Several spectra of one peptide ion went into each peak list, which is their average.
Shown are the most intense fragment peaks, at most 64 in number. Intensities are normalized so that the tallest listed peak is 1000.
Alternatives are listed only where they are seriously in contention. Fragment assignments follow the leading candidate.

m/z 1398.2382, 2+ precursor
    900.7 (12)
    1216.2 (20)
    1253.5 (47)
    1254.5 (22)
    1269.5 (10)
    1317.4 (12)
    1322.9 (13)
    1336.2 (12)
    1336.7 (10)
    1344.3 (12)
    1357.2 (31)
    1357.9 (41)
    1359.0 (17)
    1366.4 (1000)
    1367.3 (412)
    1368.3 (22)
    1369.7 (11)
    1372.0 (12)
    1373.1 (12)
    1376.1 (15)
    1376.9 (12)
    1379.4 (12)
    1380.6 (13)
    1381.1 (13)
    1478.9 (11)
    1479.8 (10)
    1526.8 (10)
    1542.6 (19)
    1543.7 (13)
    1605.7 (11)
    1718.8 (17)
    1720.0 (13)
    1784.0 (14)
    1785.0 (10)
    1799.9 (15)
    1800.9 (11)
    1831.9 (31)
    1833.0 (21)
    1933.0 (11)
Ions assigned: 1253.5 = b11, 1254.5 = b11 isotope, 1357.9 = y13-NH3, 1359.0 = y13-NH3 isotope, 1605.7 = b15, 1718.8 = b16, 1720.0 = b16 isotope, 1831.9 = b17, 1833.0 = b17 isotope
Proposed sequence: MMACAVIFETRPALALITTIANVAM[+15.9949]K
Confidence: 0.90
Also possible: nothing close
Mods: oxidation on M25
Chemical formula: C123H211N31O34S4
Calculated monoisotopic mass: 2794.4618 Da
Explained intensity: 11%
Bonds covered: 4 of 25
Species: Gallus gallus
Residues the ladder does not order: M1-R11, P12-A15, T18-K26

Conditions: This one is from Gallus gallus. Fragmentation type: CID. Fragment masses are of low resolution, good to about 0.5 m/z.